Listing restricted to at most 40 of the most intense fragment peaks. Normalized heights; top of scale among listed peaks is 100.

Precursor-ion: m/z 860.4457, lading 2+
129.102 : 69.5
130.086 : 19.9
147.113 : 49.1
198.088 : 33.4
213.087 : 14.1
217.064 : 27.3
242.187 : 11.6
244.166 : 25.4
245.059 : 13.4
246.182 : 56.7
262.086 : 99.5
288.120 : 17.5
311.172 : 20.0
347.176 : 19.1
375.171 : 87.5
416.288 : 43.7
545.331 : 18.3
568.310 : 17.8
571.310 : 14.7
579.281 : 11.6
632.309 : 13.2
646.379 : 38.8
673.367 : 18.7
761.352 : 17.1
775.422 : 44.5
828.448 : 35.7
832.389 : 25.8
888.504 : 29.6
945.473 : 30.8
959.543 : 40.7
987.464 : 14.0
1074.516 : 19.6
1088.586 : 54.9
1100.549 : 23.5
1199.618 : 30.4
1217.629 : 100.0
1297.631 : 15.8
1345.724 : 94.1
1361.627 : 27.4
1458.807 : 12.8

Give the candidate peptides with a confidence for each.
M[Oxidation]NIKEEAIETEGIVK
Confidence in the match: 99%
Alternatives: none

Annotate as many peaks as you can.
129.102 y1-H2O, 130.086 y1-NH3, 147.113 y1, 198.088 b2-CH4SO, 242.187 internal-IK, 245.059 b2-NH3, 246.182 y2, 262.086 b2, 288.120 internal-TEG, 311.172 b3-CH4SO, 347.176 a3, 375.171 b3, 416.288 y4, 545.331 y5, 568.310 b5-CH4SO, 579.281 b10-H2O 2+, 632.309 b5, 646.379 y6, 673.367 y12 2+, 761.352 b6, 775.422 y7, 828.448 prec-CH4SO 2+, 832.389 b7, 888.504 y8, 945.473 b8, 959.543 y9, 1074.516 b9, 1088.586 y10, 1199.618 y11-H2O, 1217.629 y11, 1297.631 b12-CH4SO, 1345.724 y12, 1361.627 b12, 1458.807 y13

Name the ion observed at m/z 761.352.
The peak at m/z 761.352 is assigned to b6, which represents the first 6 residues (MNIKEE), charge 1+.

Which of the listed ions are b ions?
b2, b3, b5, b6, b7, b8, b9 and b12.